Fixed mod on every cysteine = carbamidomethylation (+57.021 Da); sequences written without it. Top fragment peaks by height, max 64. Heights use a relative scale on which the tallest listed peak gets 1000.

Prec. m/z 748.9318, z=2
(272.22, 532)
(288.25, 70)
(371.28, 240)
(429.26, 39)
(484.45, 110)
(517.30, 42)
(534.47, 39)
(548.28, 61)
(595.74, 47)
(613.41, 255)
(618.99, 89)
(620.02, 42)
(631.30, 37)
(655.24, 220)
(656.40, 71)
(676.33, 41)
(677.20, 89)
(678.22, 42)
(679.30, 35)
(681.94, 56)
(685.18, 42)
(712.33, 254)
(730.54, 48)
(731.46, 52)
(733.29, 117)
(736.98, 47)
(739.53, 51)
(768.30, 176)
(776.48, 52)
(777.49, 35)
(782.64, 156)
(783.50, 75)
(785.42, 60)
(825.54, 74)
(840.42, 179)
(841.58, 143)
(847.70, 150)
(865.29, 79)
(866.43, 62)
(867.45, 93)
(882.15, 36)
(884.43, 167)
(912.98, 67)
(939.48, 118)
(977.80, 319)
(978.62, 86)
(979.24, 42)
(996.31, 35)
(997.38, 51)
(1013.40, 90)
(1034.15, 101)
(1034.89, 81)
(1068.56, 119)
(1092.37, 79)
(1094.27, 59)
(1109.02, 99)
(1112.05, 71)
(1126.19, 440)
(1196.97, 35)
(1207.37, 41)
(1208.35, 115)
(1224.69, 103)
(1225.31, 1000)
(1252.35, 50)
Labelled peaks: 272.22 -> y2 +PR | 371.28 -> y3 +V | 484.45 -> y4 +L | 613.41 -> y5 +E | 712.33 -> y6 +V | 825.54 -> y7 +L | 939.48 -> y8 +N | 1068.56 -> y9 +E | 429.26 -> b4 | 785.42 -> b7 +ENL | 884.43 -> b8 +V | 1013.40 -> b9 +E | 1225.31 -> b11 +LV | 655.24 -> b6-NH3 | 768.30 -> b7-NH3 | 867.45 -> b8-NH3 | 996.31 -> b9-NH3 | 288.25 -> a3 | 656.40 -> b6-NH3 isotope
Possible identities:
1) MLALENLVELVPR [confident, 99%]
PTMs: none | Intensity explained: 50% | Protein: HTH-type transcriptional regulator McbR (mcbR_4, A0A136WC12) | Location: 61-73 | Measured neutral mass: 1495.849 Da

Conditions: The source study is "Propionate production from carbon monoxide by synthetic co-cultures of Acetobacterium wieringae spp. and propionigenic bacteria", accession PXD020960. Organisms in this study: Acetobacterium wieringae and Anaerotignum neopropionicum DSM 3847. Conditions of this sample: strain: Acetobacterium wieringae strain JM + Anaerotignum neopropionicum DSM 3847; material: cell pellet; treatment: carbon monoxide with 20 mM acetate; medium: basal medium with 1 mM formate, 0.1 g/L yeast extract, 20 mM acetate, CO/N2/CO2 (50:30:20) headspace; time: day 15; extract: SDS lysate, in-gel trypsin digest; fraction: gel slice 1. Digestion was done with trypsin. Acquisition details: instrument LTQ Orbitrap, fragmentation CID. Fragment m/z values are accurate only to about 0.5.